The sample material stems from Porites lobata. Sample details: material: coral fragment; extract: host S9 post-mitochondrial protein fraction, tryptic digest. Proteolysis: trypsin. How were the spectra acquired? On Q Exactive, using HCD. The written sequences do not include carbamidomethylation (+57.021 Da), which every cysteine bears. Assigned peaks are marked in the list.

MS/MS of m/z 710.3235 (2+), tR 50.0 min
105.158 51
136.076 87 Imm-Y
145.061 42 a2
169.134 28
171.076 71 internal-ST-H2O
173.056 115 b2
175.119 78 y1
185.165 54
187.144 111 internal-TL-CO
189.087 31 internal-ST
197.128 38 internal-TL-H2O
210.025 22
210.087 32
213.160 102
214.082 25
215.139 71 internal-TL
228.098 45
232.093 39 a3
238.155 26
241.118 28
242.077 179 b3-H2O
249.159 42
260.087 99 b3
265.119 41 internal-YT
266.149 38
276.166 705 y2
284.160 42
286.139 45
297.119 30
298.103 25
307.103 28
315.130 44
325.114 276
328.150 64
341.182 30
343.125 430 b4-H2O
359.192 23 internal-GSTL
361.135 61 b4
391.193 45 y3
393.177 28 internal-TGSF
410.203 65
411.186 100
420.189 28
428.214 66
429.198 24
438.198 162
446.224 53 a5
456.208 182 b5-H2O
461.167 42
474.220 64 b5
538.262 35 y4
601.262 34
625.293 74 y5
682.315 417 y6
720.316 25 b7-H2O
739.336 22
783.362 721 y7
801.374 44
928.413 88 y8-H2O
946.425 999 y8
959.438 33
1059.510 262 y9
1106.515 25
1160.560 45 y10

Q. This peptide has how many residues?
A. A total of 13 residues.

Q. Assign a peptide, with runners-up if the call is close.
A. DGSTLYTGSFDTR (confidence 99%)

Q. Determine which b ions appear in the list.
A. b2, b3, b4 and b5.

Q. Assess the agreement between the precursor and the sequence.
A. Referenced to the computed m/z of 710.3230, the error is +0.7 ppm.

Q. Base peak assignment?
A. At m/z 946.425: y8, corresponding to the last 8 residues (YTGSFDTR), charge 1+.

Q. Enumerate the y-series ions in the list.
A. y1, y2, y3, y4, y5, y6, y7, y8, y9 and y10.